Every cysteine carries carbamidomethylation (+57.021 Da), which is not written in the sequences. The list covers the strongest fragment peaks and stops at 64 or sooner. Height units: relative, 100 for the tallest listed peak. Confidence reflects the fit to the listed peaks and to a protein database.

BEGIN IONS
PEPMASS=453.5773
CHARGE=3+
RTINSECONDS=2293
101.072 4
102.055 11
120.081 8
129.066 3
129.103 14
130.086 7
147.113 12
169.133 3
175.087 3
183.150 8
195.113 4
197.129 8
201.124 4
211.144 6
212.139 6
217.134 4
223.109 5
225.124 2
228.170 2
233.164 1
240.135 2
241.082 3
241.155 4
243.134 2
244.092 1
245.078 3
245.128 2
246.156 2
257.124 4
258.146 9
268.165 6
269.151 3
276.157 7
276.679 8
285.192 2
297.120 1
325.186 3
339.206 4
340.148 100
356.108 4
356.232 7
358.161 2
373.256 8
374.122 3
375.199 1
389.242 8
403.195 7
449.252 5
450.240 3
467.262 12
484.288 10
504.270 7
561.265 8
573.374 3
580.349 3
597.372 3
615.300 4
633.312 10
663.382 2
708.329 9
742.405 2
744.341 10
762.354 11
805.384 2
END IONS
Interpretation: KVQQIEEDLEK, probability 99%
Modifications: none
Monoisotopic mass: 1357.7089 Da
Precursor mass error: +0.9 ppm
Bond coverage: 9 of 10
Organism: Drosophila melanogaster
Precursor neutral mass: 1357.710 Da
Labelled peaks:
mz,ion
101.072,Q immonium
102.055,E immonium
129.103,y1-H2O
130.086,y1-NH3
147.113,y1
211.144,b2-NH3
228.170,b2
258.146,y2-H2O
276.157,y2
339.206,b3-NH3
356.108,int EED-H2O
356.232,b3
358.161,int EDL
374.122,int EED
389.242,y3
467.262,b4-NH3
484.288,b4
504.270,y4
580.349,b5-NH3
597.372,b5
615.300,y5-H2O
633.312,y5
744.341,y6-H2O
762.354,y6

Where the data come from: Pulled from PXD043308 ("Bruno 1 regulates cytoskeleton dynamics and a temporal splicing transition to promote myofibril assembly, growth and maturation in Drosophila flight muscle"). Sample organism: Drosophila melanogaster. Experimental condition: material: flight muscle. Digestion: trypsin. Data were collected with HCD fragmentation on Q Exactive HF.